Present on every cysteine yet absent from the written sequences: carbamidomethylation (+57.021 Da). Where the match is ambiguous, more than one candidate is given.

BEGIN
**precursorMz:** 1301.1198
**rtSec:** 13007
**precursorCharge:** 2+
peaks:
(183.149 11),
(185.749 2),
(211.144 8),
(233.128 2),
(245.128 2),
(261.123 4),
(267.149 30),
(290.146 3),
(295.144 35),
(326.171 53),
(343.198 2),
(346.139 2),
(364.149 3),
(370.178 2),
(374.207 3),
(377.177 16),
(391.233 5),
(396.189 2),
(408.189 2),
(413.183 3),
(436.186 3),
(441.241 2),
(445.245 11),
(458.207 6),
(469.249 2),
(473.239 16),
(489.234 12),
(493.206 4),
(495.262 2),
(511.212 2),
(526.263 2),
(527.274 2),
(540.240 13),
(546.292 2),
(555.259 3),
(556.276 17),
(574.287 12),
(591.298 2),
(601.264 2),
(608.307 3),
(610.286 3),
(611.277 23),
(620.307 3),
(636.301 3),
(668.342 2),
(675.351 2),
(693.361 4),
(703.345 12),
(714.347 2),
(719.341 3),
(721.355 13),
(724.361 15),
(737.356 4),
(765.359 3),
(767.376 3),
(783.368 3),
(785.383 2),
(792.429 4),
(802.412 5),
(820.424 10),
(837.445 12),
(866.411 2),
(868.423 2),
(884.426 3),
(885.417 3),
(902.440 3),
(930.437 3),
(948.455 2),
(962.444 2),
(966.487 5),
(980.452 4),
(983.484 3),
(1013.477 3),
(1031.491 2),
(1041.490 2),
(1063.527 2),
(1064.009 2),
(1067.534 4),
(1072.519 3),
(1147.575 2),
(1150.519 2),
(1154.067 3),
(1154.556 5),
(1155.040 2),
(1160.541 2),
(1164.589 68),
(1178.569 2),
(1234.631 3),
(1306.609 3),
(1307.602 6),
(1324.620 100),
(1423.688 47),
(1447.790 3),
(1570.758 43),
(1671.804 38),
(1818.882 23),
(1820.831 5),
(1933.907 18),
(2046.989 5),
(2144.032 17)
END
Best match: FFYPLDFTFVCPTEIIAYSDR
Match confidence: high
Close rivals: none found
Modifications: only the fixed ones
Chemical formula: C125H173N25O34S
Mass error: -1.8 ppm
Residues the ladder does not order: D20-R21
Explained peaks:
y2	290.146
y3	377.177
y4	540.240
y5	611.277
y6	724.361
y7	837.445
y8	966.487
y9	1067.534
y10	1164.589
y11	1324.620
y12	1423.688
y13	1570.758
y14	1671.804
y15	1818.882
y16	1933.907
y17	2046.989
y18	2144.032
y18^2	1072.519
b2	295.144
b3	458.207
b4	555.259
b5	668.342
b6	783.368
b7	930.437
b8	1031.491
y7-17	820.424
y10-17^2	574.287
y11-18	1306.609
y11-17	1307.602
y12-18^2	703.345
y18-17^2	1064.009
b6-18	765.359
b8-18	1013.477
b9-18	1160.541
a2	267.149
a7	902.440
internal-PL-28	183.149
internal-PL	211.144
internal-YP-28	233.128
internal-YP	261.123
internal-PLD	326.171
internal-DFT-18	346.139
internal-DFT	364.149
internal-YPL	374.207
internal-FTF	396.189
internal-FYP	408.189
internal-PLDF	473.239
internal-YPLD	489.234
internal-FTFV	495.262
internal-PLDFTF	721.355

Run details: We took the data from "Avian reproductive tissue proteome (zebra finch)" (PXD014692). Sample source (organism): Taeniopygia guttata. Conditions of this sample: run type: fraction series; extract: RIPA buffer protein extract, SDS-PAGE in-gel tryptic digest. The sample was digested using trypsin. Mass spectrometer: Q Exactive. Fragmentation method: HCD.